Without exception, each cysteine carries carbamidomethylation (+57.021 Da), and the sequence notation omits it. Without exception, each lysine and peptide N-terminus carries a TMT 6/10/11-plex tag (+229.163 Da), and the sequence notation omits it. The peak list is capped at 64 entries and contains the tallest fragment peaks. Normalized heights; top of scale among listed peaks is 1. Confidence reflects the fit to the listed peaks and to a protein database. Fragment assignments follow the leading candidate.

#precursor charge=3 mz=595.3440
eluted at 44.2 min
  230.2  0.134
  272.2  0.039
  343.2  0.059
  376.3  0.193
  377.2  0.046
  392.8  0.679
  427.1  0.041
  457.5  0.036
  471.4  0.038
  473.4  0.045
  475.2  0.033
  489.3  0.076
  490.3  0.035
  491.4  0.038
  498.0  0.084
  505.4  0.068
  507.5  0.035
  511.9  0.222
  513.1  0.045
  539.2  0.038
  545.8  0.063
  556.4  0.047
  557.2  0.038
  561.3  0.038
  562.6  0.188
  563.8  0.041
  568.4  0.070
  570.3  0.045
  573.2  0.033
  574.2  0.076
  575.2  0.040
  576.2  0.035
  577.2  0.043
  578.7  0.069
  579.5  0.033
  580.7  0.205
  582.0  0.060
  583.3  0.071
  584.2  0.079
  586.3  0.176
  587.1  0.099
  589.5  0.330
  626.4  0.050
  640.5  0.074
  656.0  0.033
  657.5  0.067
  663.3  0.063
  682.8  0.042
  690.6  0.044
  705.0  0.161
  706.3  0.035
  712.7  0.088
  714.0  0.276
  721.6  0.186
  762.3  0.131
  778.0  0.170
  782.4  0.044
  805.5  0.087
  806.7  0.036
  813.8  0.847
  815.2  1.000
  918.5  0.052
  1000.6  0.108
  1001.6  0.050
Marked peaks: 376.3 y1; 663.3 y4; 762.3 y5; 721.6 y11^2+; 343.2 b1; 471.4 b2; 584.2 b3; 511.9 b7^2+; 705.0 b11^2+; 580.7 b9-H2O^2+; 589.5 precursor-H2O^3+; 377.2 y1 isotope
Proposed sequence: LQLSVTEVGTEK with a sodium ion in place of a proton (+21.982 Da) (unlocalised), 0.40

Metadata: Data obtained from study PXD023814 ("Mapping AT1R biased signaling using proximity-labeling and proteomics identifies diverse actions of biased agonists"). The sample comes from Homo sapiens. The sample: material: cells (streptavidin-enriched proximity-labeled proteins); genotype: doxycycline-inducible AT1R-APEX overexpression; extract: biotin-streptavidin enrichment; method: TMT multiplexed labeling, Orbitrap. Proteolysis was carried out with trypsin. These are CID spectra. Fragments were measured at unit resolution, so match them within 0.5 m/z.